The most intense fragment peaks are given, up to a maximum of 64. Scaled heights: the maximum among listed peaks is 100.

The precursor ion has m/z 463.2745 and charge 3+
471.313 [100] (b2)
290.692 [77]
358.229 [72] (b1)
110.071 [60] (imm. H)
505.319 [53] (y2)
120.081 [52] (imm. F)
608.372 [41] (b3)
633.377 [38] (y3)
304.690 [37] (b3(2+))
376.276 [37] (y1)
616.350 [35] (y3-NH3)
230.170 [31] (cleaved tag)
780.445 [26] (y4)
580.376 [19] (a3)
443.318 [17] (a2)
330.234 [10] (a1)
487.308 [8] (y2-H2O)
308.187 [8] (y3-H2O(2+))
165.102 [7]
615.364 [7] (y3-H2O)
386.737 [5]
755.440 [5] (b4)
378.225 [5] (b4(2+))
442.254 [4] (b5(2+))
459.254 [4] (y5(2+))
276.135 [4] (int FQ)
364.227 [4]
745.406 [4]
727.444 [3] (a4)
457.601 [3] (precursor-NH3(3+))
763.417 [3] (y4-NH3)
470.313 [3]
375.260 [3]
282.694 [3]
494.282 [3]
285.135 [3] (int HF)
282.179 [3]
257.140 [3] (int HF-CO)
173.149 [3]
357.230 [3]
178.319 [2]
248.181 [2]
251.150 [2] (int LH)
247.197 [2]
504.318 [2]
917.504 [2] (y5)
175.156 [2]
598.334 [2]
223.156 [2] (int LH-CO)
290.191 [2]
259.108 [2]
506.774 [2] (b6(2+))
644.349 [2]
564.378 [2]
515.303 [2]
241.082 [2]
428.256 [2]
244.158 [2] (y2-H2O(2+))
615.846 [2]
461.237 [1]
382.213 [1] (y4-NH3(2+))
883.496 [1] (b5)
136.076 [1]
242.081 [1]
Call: [TMT6plex]-QLHFQEK[TMT6plex]
Chance of being right: 99%
Modifications: a TMT 6/10/11-plex tag on the N-terminus and a TMT 6/10/11-plex tag on K7; Chemical formula: C58[13C]8H104N14[15N]2O16; Theoretical neutral mass: 1386.8025 Da; Matched intensity: 83%; Bonds covered: 6 of 6; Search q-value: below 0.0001

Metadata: Sample origin: Homo sapiens. The sample: material: cultured cells. Peptides were produced with trypsin as the protease. Fragmentation: HCD; instrument: Orbitrap Fusion Lumos.